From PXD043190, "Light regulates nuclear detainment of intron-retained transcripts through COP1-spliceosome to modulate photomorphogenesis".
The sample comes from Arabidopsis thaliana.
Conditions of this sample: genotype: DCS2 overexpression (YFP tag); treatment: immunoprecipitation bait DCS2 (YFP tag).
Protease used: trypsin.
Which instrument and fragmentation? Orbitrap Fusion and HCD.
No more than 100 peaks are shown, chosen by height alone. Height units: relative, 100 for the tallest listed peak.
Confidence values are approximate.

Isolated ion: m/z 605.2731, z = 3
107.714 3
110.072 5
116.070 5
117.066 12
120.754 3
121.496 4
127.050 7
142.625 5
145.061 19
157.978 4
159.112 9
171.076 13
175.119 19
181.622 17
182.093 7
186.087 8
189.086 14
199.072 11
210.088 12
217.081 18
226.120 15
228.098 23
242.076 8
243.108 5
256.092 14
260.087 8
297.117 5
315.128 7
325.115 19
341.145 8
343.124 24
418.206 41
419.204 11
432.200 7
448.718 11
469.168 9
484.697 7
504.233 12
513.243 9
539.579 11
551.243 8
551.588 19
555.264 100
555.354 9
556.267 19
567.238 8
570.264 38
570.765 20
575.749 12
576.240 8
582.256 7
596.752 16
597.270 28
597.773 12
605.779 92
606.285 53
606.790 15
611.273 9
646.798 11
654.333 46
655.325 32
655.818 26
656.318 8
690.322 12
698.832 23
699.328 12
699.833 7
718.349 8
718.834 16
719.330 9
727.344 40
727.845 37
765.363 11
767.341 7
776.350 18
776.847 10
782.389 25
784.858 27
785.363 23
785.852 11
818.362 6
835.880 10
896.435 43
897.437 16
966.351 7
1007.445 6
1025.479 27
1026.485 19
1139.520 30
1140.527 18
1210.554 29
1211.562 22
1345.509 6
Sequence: GSTDGSVANENQVHNER (confident)
Mods: none
Chemical formula: C70H112N26O31
Explained intensity: 67%
Measured neutral mass: 1812.797 Da
Specificity: one end was not made by the enzyme
Peaks accounted for: y1+ = 175.119 | y3+ = 418.206 | y4+ = 555.264 | y5+ = 654.333 | y6+ = 782.389 | y7+ = 896.435 | y7++ = 448.718 | y8+ = 1025.479 | y8++ = 513.243 | y9+ = 1139.520 | y9++ = 570.264 | y10+ = 1210.554 | y11++ = 655.325 | y12++ = 698.832 | y13++ = 727.344 | y14++ = 784.858 | b2+ = 145.061 | y6-NH3+ = 765.363 | y8-H2O++ = 504.233 | y10-NH3++ = 597.270 | y11-NH3++ = 646.798 | y12-NH3++ = 690.322 | y13-NH3++ = 718.834 | y14-NH3++ = 776.350 | b2-H2O+ = 127.050 | b3-H2O+ = 228.098 | b4-H2O+ = 343.124 | a2+ = 117.066 | int. ST-H2O = 171.076 | int. AN = 186.087 | int. ST = 189.086 | int. TD-H2O = 199.072 | int. TD = 217.081 | int. DGS-H2O = 242.076 | int. NQ = 243.108 | int. DGS = 260.087 | int. ANE-H2O = 297.117 | int. ANE = 315.128 | immonium H = 110.072 | y4+ M+1 = 556.267 | y9++ M+1 = 570.765 | y10-NH3++ M+1 = 597.773 | y12++ M+1 = 699.328 | y12++ M+2 = 699.833 | y13-NH3++ M+1 = 719.330 | y13++ M+1 = 727.845 | y14-NH3++ M+1 = 776.847 | y14++ M+1 = 785.363 | y7+ M+1 = 897.437 | y8+ M+1 = 1026.485 | y9+ M+1 = 1140.527 | y10+ M+1 = 1211.562